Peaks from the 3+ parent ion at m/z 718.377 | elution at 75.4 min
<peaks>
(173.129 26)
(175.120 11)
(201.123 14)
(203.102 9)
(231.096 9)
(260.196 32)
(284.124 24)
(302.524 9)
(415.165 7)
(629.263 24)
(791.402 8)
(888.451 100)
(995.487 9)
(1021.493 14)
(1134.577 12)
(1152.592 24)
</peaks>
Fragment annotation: 260.196 y2 +LK | 791.402 y7 | 888.451 y8 +P | 201.123 b2 +VT | 1152.592 b11 | 1021.493 b10-H2O | 1134.577 b11-H2O | 173.129 a2 | 203.102 int(TT) | 284.124 int(PGE) | 415.165 int(PGEM) | 629.263 int(PGEMVD)
Best match: VTVVDHADTTLLPGEMVDLK
Reliability: 90%
Modified residues: none; Formula: C94H157N23O32S; Theoretical neutral mass: 2152.1086 Da; Matched intensity: 89%; Protein: DNA-directed RNA polymerase subunit beta' (rpoC, A0AAJ5VCT3); Observed mass: 2152.109 Da; Residues the ladder does not order: V1-T2, V3-L11, G14-D18, L19-K20

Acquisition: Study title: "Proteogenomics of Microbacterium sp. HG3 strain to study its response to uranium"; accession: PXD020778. Sample species: Microbacterium sp. Proteins were separated by SDS-PAGE, gel bands were excised and digested with trypsin, and peptides were analysed by nanoLC-MS/MS with a 180-min gradient on a Q Exactive HF. The proteins were cleaved with trypsin. Instrument used: Q Exactive HF.